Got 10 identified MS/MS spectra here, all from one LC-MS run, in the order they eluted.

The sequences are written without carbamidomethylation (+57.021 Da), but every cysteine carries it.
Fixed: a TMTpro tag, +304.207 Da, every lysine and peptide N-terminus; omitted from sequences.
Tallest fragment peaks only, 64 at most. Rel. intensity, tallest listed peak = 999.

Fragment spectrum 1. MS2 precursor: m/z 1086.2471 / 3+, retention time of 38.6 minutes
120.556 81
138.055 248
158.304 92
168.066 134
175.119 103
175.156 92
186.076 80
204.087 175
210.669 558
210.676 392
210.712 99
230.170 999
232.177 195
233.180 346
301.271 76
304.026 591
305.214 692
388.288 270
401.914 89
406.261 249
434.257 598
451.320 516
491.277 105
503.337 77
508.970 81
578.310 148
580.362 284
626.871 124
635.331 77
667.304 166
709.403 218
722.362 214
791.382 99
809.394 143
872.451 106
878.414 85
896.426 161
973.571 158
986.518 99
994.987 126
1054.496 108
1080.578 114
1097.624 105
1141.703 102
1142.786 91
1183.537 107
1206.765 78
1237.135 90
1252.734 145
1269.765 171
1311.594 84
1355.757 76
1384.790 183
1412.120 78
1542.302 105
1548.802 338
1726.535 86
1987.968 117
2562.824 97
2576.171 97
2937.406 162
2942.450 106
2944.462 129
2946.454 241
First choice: EGSGSSSTGEQKEDQKEEK, 99%
Labelled peaks:
120.556 81 ?
138.055 248 ?
158.304 92 ?
168.066 134 ?
175.119 103 ?
175.156 92 ?
186.076 80 ?
204.087 175 ?
210.669 558 ?
210.676 392 ?
210.712 99 ?
230.170 999 ?
232.177 195 ?
233.180 346 ?
301.271 76 ?
304.026 591 ?
305.214 692 tag ion
388.288 270 ?
401.914 89 ?
406.261 249 a1
434.257 598 b1
451.320 516 y1
491.277 105 b2
503.337 77 ?
508.970 81 ?
578.310 148 b3
580.362 284 y2
626.871 124 y5-NH3^2+
635.331 77 b4
667.304 166 ?
709.403 218 y3
722.362 214 b5
791.382 99 b6-H2O
809.394 143 b6
872.451 106 b12^2+
878.414 85 b7-H2O
896.426 161 b7
973.571 158 y8^2+
986.518 99 ?
994.987 126 ?
1054.496 108 b9
1080.578 114 precursor-NH3^3+
1097.624 105 ?
1141.703 102 y4
1142.786 91 ?
1183.537 107 b10
1206.765 78 ?
1237.135 90 ?
1252.734 145 y5-NH3
1269.765 171 y5
1311.594 84 b11
1355.757 76 ?
1384.790 183 y6
1412.120 78 ?
1542.302 105 ?
1548.802 338 ?
1726.535 86 ?
1987.968 117 b14
2562.824 97 ?
2576.171 97 ?
2937.406 162 ?
2942.450 106 ?
2944.462 129 ?
2946.454 241 ?

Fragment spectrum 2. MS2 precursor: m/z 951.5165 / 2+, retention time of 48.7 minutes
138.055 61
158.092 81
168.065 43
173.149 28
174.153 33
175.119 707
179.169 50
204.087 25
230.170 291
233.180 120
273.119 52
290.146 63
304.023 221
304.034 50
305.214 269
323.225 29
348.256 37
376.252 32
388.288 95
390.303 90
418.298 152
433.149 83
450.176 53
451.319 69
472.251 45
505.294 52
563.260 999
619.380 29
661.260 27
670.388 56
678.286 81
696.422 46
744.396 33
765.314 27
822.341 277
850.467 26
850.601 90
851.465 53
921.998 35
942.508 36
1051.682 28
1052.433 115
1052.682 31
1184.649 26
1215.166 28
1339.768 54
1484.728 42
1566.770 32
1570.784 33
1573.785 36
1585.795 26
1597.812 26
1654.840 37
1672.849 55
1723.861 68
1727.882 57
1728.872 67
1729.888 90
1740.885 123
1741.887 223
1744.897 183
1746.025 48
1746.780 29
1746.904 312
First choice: LKTEGSDLCDR, 99%
Labelled peaks:
138.055 61 ?
158.092 81 y1-NH3
168.065 43 ?
173.149 28 ?
174.153 33 ?
175.119 707 y1
179.169 50 ?
204.087 25 ?
230.170 291 ?
233.180 120 ?
273.119 52 y2-NH3
290.146 63 y2
304.023 221 ?
304.034 50 ?
305.214 269 tag ion
323.225 29 ?
348.256 37 ?
376.252 32 ?
388.288 95 ?
390.303 90 a1
418.298 152 b1
433.149 83 y3-NH3
450.176 53 y3
451.319 69 ?
472.251 45 ?
505.294 52 ?
563.260 999 y4
619.380 29 ?
661.260 27 y5-NH3
670.388 56 b7^2+
678.286 81 y5
696.422 46 ?
744.396 33 ?
765.314 27 y6
822.341 277 y7
850.467 26 ?
850.601 90 b2
851.465 53 ?
921.998 35 ?
942.508 36 precursor-H2O^2+
1051.682 28 ?
1052.433 115 y9
1052.682 31 ?
1184.649 26 ?
1215.166 28 ?
1339.768 54 b7
1484.728 42 y10
1566.770 32 ?
1570.784 33 ?
1573.785 36 ?
1585.795 26 ?
1597.812 26 ?
1654.840 37 ?
1672.849 55 ?
1723.861 68 ?
1727.882 57 ?
1728.872 67 ?
1729.888 90 ?
1740.885 123 ?
1741.887 223 ?
1744.897 183 ?
1746.025 48 ?
1746.780 29 ?
1746.904 312 ?

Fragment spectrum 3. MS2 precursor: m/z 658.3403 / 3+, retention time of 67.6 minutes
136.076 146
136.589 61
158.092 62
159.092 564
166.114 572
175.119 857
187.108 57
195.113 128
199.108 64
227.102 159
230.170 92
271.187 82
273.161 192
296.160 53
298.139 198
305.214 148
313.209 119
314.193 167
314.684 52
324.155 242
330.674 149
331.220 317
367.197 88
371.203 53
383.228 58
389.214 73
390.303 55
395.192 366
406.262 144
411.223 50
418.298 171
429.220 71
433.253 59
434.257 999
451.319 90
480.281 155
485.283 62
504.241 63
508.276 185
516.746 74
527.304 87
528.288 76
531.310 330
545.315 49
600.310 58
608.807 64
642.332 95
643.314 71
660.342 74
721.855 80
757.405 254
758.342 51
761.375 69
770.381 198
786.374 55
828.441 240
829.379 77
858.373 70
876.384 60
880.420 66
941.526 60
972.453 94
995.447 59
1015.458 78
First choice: EPPEAIWADDVDRR, 99%
Labelled peaks:
136.076 146 ?
136.589 61 ?
158.092 62 y1-NH3
159.092 564 imm W
166.114 572 y2^2+
175.119 857 y1
187.108 57 ?
195.113 128 int PP
199.108 64 int PE-CO
227.102 159 int PE
230.170 92 ?
271.187 82 ?
273.161 192 y4^2+
296.160 53 ?
298.139 198 int PEA
305.214 148 tag ion
313.209 119 y2-H2O
314.193 167 y2-NH3
314.684 52 ?
324.155 242 int PPE
330.674 149 y5^2+
331.220 317 y2
367.197 88 ?
371.203 53 int VDR
383.228 58 ?
389.214 73 ?
390.303 55 ?
395.192 366 int PPEA
406.262 144 a1
411.223 50 int PEAI
418.298 171 ?
429.220 71 y3-NH3
433.253 59 ?
434.257 999 b1
451.319 90 ?
480.281 155 ?
485.283 62 ?
504.241 63 ?
508.276 185 int PPEAI
516.746 74 y8^2+
527.304 87 y4-H2O
528.288 76 y4-NH3
531.310 330 b2
545.315 49 y4
600.310 58 ?
608.807 64 y10^2+
642.332 95 y5-H2O
643.314 71 y5-NH3
660.342 74 y5
721.855 80 y12^2+
757.405 254 b4
758.342 51 y6-NH3
761.375 69 y13-H2O^2+
770.381 198 y13^2+
786.374 55 ?
828.441 240 b5
829.379 77 y7-NH3
858.373 70 ?
876.384 60 ?
880.420 66 ?
941.526 60 b6
972.453 94 ?
995.447 59 ?
1015.458 78 y8-NH3

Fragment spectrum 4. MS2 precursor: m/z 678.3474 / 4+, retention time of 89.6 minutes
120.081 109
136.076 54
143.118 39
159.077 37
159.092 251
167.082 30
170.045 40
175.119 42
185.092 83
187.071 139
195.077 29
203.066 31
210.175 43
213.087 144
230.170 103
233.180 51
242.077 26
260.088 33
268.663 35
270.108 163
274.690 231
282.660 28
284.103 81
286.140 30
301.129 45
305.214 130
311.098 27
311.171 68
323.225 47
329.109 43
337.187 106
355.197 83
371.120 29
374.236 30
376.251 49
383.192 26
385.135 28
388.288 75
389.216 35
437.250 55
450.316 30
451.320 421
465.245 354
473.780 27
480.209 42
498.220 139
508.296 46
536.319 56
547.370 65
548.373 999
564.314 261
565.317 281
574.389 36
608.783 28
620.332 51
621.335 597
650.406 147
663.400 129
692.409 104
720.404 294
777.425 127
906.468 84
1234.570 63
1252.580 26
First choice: CVGVGESDGSIWNPDGIDPK, 99%
Labelled peaks:
120.081 109 ?
136.076 54 ?
143.118 39 ?
159.077 37 int GE-CO
159.092 251 imm W
167.082 30 ?
170.045 40 ?
175.119 42 ?
185.092 83 int PD-CO
187.071 139 int GE
195.077 29 ?
203.066 31 int SD
210.175 43 ?
213.087 144 int PD
230.170 103 ?
233.180 51 ?
242.077 26 int SDG-H2O
260.088 33 int SDG
268.663 35 ?
270.108 163 int PDG
274.690 231 y2^2+
282.660 28 ?
284.103 81 ?
286.140 30 int VGE
301.129 45 int WN
305.214 130 tag ion
311.098 27 ?
311.171 68 ?
323.225 47 ?
329.109 43 ?
337.187 106 ?
355.197 83 ?
371.120 29 ?
374.236 30 ?
376.251 49 ?
383.192 26 int PDGI
385.135 28 ?
388.288 75 ?
389.216 35 ?
437.250 55 a1
450.316 30 ?
451.320 421 y1
465.245 354 b1
473.780 27 ?
480.209 42 ?
498.220 139 int PDGID
508.296 46 ?
536.319 56 a2
547.370 65 ?
548.373 999 y2
564.314 261 b2
565.317 281 ?
574.389 36 ?
608.783 28 ?
620.332 51 ?
621.335 597 b3
650.406 147 ?
663.400 129 y3
692.409 104 a4
720.404 294 b4
777.425 127 b5
906.468 84 b6
1234.570 63 b10-H2O
1252.580 26 b10

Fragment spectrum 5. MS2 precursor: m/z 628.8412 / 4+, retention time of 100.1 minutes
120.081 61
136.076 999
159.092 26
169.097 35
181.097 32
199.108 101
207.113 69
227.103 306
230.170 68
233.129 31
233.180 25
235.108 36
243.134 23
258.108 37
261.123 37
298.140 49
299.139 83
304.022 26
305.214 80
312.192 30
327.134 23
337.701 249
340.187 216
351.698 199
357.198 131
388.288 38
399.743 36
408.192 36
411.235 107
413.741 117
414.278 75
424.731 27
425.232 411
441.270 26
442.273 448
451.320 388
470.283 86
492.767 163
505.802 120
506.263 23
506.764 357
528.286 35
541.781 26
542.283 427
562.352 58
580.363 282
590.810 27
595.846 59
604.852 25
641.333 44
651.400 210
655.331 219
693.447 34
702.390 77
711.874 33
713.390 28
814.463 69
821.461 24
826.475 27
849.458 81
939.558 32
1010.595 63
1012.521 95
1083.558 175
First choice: HPYFYAPELLYYAEK, 99%
Labelled peaks:
120.081 61 imm F
136.076 999 imm Y
159.092 26 ?
169.097 35 int AP
181.097 32 ?
199.108 101 int PE-CO
207.113 69 int YA-CO
227.103 306 int PE
230.170 68 ?
233.129 31 int PY-CO
233.180 25 ?
235.108 36 int YA
243.134 23 int EL
258.108 37 ?
261.123 37 int PY
298.140 49 int APE
299.139 83 int YY-CO
304.022 26 ?
305.214 80 tag ion
312.192 30 ?
327.134 23 int YY
337.701 249 ?
340.187 216 int PEL
351.698 199 b3^2+
357.198 131 ?
388.288 38 ?
399.743 36 ?
408.192 36 int PYF
411.235 107 ?
413.741 117 ?
414.278 75 a1
424.731 27 ?
425.232 411 b4^2+
441.270 26 ?
442.273 448 b1
451.320 388 y1
470.283 86 ?
492.767 163 ?
505.802 120 ?
506.263 23 ?
506.764 357 b5^2+
528.286 35 ?
541.781 26 ?
542.283 427 b6^2+
562.352 58 y2-H2O
580.363 282 y2
590.810 27 b7^2+
595.846 59 ?
604.852 25 ?
641.333 44 ?
651.400 210 y3
655.331 219 b8^2+
693.447 34 ?
702.390 77 b3
711.874 33 b9^2+
713.390 28 ?
814.463 69 y4
821.461 24 a4
826.475 27 ?
849.458 81 b4
939.558 32 ?
1010.595 63 ?
1012.521 95 b5
1083.558 175 b6

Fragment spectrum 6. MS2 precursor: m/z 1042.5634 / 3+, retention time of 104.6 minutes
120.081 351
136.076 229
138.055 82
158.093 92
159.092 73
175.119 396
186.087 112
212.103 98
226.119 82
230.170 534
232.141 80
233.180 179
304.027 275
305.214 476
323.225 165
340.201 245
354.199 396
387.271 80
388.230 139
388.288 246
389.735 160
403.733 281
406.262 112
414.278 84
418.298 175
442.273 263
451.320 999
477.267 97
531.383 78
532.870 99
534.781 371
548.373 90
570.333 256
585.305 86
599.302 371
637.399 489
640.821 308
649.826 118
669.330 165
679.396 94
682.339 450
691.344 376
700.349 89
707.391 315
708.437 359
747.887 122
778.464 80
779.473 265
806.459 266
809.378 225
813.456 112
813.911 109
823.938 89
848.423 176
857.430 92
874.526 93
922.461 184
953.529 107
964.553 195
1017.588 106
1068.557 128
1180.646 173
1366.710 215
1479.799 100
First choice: TNCELYEKLGEYGFQNAILVR, 90%
Labelled peaks:
120.081 351 imm F
136.076 229 imm Y
138.055 82 ?
158.093 92 y1-NH3
159.092 73 ?
175.119 396 y1
186.087 112 ?
212.103 98 ?
226.119 82 ?
230.170 534 ?
232.141 80 ?
233.180 179 ?
304.027 275 ?
305.214 476 tag ion
323.225 165 ?
340.201 245 ?
354.199 396 ?
387.271 80 y3
388.230 139 ?
388.288 246 ?
389.735 160 ?
403.733 281 ?
406.262 112 b1
414.278 84 ?
418.298 175 ?
442.273 263 ?
451.320 999 ?
477.267 97 ?
531.383 78 ?
532.870 99 ?
534.781 371 ?
548.373 90 ?
570.333 256 ?
585.305 86 ?
599.302 371 ?
637.399 489 ?
640.821 308 ?
649.826 118 ?
669.330 165 ?
679.396 94 ?
682.339 450 ?
691.344 376 ?
700.349 89 ?
707.391 315 ?
708.437 359 ?
747.887 122 ?
778.464 80 ?
779.473 265 ?
806.459 266 ?
809.378 225 b4
813.456 112 ?
813.911 109 ?
823.938 89 b8^2+
848.423 176 ?
857.430 92 ?
874.526 93 ?
922.461 184 b5
953.529 107 ?
964.553 195 ?
1017.588 106 y9
1068.557 128 ?
1180.646 173 y10
1366.710 215 y12
1479.799 100 y13

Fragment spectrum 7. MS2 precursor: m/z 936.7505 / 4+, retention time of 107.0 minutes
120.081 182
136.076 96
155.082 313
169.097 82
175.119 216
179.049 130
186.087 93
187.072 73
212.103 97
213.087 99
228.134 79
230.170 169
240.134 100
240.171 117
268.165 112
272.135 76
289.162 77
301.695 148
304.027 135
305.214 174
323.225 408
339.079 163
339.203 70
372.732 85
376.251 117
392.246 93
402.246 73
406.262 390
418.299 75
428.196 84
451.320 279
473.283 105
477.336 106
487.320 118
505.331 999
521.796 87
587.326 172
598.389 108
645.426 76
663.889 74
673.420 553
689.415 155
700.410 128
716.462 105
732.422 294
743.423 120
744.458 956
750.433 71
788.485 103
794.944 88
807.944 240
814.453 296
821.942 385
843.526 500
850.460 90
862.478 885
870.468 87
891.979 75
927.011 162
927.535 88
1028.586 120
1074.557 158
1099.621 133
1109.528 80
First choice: ALQDPNVAAFM[Oxidation]VEPIQGEAGVIVPDPGYLTGVR, 90%
Labelled peaks:
120.081 182 imm F
136.076 96 imm Y
155.082 313 ?
169.097 82 ?
175.119 216 y1
179.049 130 ?
186.087 93 ?
187.072 73 ?
212.103 97 ?
213.087 99 ?
228.134 79 int AGV
230.170 169 ?
240.134 100 ?
240.171 117 ?
268.165 112 ?
272.135 76 ?
289.162 77 ?
301.695 148 ?
304.027 135 ?
305.214 174 tag ion
323.225 408 ?
339.079 163 ?
339.203 70 int PIQ
372.732 85 ?
376.251 117 b1
392.246 93 ?
402.246 73 ?
406.262 390 ?
418.299 75 ?
428.196 84 ?
451.320 279 ?
473.283 105 ?
477.336 106 ?
487.320 118 ?
505.331 999 ?
521.796 87 ?
587.326 172 ?
598.389 108 ?
645.426 76 ?
663.889 74 ?
673.420 553 ?
689.415 155 ?
700.410 128 ?
716.462 105 ?
732.422 294 b4
743.423 120 ?
744.458 956 ?
750.433 71 ?
788.485 103 ?
794.944 88 ?
807.944 240 ?
814.453 296 ?
821.942 385 y16^2+
843.526 500 ?
850.460 90 y17^2+
862.478 885 y8
870.468 87 ?
891.979 75 ?
927.011 162 ?
927.535 88 ?
1028.586 120 ?
1074.557 158 y10
1099.621 133 ?
1109.528 80 ?

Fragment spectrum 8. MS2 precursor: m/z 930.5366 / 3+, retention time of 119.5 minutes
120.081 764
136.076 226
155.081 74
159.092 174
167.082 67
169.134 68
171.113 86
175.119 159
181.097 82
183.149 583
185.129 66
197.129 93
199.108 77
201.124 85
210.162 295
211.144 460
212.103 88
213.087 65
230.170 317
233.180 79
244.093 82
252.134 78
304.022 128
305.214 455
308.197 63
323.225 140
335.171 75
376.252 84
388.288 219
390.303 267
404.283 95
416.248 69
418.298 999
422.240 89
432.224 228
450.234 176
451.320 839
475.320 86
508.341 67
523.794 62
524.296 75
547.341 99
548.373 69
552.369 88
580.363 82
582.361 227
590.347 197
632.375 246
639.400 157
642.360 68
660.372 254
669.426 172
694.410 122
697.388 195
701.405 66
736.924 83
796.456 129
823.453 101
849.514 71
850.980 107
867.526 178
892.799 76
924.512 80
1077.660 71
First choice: LPPGPTPLPIIGNFFQVDMK, 90%
Labelled peaks:
120.081 764 imm F
136.076 226 ?
155.081 74 ?
159.092 174 ?
167.082 67 ?
169.134 68 ?
171.113 86 ?
175.119 159 ?
181.097 82 ?
183.149 583 ?
185.129 66 ?
197.129 93 ?
199.108 77 ?
201.124 85 ?
210.162 295 ?
211.144 460 ?
212.103 88 ?
213.087 65 ?
230.170 317 ?
233.180 79 ?
244.093 82 ?
252.134 78 int PPG
304.022 128 ?
305.214 455 tag ion
308.197 63 int PLP
323.225 140 ?
335.171 75 ?
376.252 84 ?
388.288 219 ?
390.303 267 a1
404.283 95 ?
416.248 69 ?
418.298 999 b1
422.240 89 ?
432.224 228 int IGNF
450.234 176 int PPGPT
451.320 839 y1
475.320 86 ?
508.341 67 ?
523.794 62 ?
524.296 75 ?
547.341 99 ?
548.373 69 ?
552.369 88 ?
580.363 82 ?
582.361 227 y2
590.347 197 ?
632.375 246 ?
639.400 157 ?
642.360 68 int PIIGNF
660.372 254 ?
669.426 172 b4
694.410 122 ?
697.388 195 y3
701.405 66 ?
736.924 83 ?
796.456 129 y4
823.453 101 ?
849.514 71 b6-H2O
850.980 107 ?
867.526 178 b6
892.799 76 ?
924.512 80 y5
1077.660 71 b8

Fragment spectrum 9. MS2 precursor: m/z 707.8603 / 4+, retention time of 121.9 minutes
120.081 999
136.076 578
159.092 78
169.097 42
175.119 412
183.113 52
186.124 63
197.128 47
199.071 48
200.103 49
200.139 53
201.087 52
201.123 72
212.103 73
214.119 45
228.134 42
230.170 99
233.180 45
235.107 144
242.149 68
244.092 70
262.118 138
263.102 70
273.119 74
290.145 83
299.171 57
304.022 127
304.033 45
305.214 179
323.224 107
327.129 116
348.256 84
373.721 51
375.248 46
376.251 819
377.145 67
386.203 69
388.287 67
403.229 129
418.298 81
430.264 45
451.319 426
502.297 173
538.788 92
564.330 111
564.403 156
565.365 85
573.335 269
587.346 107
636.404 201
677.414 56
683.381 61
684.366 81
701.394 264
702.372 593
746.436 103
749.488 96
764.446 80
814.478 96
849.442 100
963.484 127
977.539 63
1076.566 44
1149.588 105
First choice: APNDFNLQDFNVGDYIQAVLDR, 99%
Labelled peaks:
120.081 999 imm F
136.076 578 imm Y
159.092 78 ?
169.097 42 ?
175.119 412 y1
183.113 52 ?
186.124 63 int NV-CO
197.128 47 ?
199.071 48 ?
200.103 49 int QA
200.139 53 int NL-CO
201.087 52 ?
201.123 72 ?
212.103 73 int PN
214.119 45 int NV
228.134 42 int NL
230.170 99 ?
233.180 45 ?
235.107 144 int DF-CO
242.149 68 int LQ
244.092 70 int QD
262.118 138 int FN
263.102 70 int DF
273.119 74 y2-NH3
290.145 83 y2
299.171 57 int QAV
304.022 127 ?
304.033 45 ?
305.214 179 tag ion
323.224 107 ?
327.129 116 int PND
348.256 84 a1
373.721 51 ?
375.248 46 ?
376.251 819 b1
377.145 67 int NDF
386.203 69 y3-NH3
388.287 67 ?
403.229 129 y3
418.298 81 ?
430.264 45 ?
451.319 426 ?
502.297 173 y4
538.788 92 ?
564.330 111 ?
564.403 156 ?
565.365 85 ?
573.335 269 y5
587.346 107 b3
636.404 201 ?
677.414 56 ?
683.381 61 y6-H2O
684.366 81 b4-H2O
701.394 264 y6
702.372 593 b4
746.436 103 ?
749.488 96 ?
764.446 80 ?
814.478 96 y7
849.442 100 b5
963.484 127 b6
977.539 63 y8
1076.566 44 b7
1149.588 105 y10

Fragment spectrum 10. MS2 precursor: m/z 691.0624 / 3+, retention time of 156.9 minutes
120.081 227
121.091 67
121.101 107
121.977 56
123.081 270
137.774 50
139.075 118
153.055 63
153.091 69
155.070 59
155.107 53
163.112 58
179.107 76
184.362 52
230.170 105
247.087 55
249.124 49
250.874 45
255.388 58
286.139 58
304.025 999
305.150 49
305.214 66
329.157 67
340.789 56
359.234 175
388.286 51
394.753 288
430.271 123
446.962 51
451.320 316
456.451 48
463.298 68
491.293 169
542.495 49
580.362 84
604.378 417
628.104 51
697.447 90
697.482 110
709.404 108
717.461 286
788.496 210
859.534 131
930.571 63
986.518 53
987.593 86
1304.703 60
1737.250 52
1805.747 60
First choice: WLLAAAGVEFEEK, 99%
Labelled peaks:
120.081 227 imm F
121.091 67 ?
121.101 107 ?
121.977 56 ?
123.081 270 ?
137.774 50 ?
139.075 118 ?
153.055 63 ?
153.091 69 ?
155.070 59 ?
155.107 53 ?
163.112 58 ?
179.107 76 ?
184.362 52 ?
230.170 105 ?
247.087 55 ?
249.124 49 ?
250.874 45 ?
255.388 58 ?
286.139 58 int GVE
304.025 999 ?
305.150 49 ?
305.214 66 tag ion
329.157 67 ?
340.789 56 ?
359.234 175 ?
388.286 51 ?
394.753 288 ?
430.271 123 ?
446.962 51 ?
451.320 316 y1
456.451 48 ?
463.298 68 a1
491.293 169 b1
542.495 49 ?
580.362 84 y2
604.378 417 b2
628.104 51 ?
697.447 90 ?
697.482 110 ?
709.404 108 y3
717.461 286 b3
788.496 210 b4
859.534 131 b5
930.571 63 b6
986.518 53 ?
987.593 86 b7
1304.703 60 ?
1737.250 52 ?
1805.747 60 ?

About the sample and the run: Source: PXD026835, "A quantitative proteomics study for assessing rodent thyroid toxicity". Source species: Rattus norvegicus. Male Wistar rats were fed the direct thyroid toxicant propylthiouracil or the indirect toxicant phenytoin at two doses for 2 or 4 weeks, or 4 weeks plus 2 weeks recovery, with vehicle-diet controls, to study thyroid toxicity by multi-omics. Liver and thyroid proteomes were measured in TMTpro 16-plex mixes, each combining treatment groups, controls and a pooled reference. The runs here are the two fractions of one liver TMT mix. Conditions of this sample: strain: Wistar (RjHan:WI), male; material: liver; fraction: 2. Proteolysis was carried out with trypsin. Mass spectrometer Q Exactive HF, fragmentation HCD.